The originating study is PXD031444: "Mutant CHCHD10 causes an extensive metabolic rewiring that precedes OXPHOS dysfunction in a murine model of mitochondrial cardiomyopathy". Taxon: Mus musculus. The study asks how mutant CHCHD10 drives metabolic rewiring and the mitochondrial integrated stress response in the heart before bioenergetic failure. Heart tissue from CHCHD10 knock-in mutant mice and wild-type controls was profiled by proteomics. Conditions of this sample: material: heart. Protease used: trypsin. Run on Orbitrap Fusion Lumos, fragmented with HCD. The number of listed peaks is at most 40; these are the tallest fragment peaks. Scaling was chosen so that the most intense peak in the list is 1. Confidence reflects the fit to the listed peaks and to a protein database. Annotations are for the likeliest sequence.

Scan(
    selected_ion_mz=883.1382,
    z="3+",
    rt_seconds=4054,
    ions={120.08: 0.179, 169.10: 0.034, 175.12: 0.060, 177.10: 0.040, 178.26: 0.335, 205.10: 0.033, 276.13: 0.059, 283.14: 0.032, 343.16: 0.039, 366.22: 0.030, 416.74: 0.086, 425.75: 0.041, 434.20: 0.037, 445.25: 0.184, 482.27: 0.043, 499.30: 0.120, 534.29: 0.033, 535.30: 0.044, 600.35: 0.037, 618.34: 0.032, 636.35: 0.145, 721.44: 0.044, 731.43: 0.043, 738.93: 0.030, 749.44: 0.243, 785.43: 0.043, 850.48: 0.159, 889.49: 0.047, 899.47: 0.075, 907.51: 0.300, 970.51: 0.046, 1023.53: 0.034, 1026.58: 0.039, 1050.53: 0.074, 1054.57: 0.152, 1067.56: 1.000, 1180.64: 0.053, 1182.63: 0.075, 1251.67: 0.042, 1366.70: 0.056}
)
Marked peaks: y1+ at 175.12, y4+ at 499.30, y5+ at 600.35, y7+ at 785.43, y8+ at 899.47, y9+ at 970.51, y10+ at 1067.56, y10++ at 534.29, y11+ at 1180.64, y12+ at 1251.67, y13+ at 1366.70, b2+ at 535.30, b3+ at 636.35, b4+ at 749.44, b5+ at 850.48, b6+ at 907.51, b7+ at 1054.57, b8+ at 1182.63, y4-NH3+ at 482.27, y10-NH3+ at 1050.53, b3-H2O+ at 618.34, b4-H2O+ at 731.43, b6-H2O+ at 889.49, a4+ at 721.44, a7+ at 1026.58, internal PA at 169.10, internal GF-CO at 177.10, internal GF at 205.10, internal FQ at 276.13, internal PAN at 283.14, internal QVD at 343.16, internal TGFQ at 434.20, imm F at 120.08
Matches:
  [+304.2071]-TETITGFQVDAIPANGQTPVQR - 99%
Formula: C109[13C]7H188N30[15N]2O38
Theoretical neutral mass: 2646.3938 Da
Mass error: -0.4 ppm
Explained intensity: 82%
Bond coverage: 17 of 21
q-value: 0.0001
From protein: Fibronectin (Fn1, P11276)
Location: 1928-1949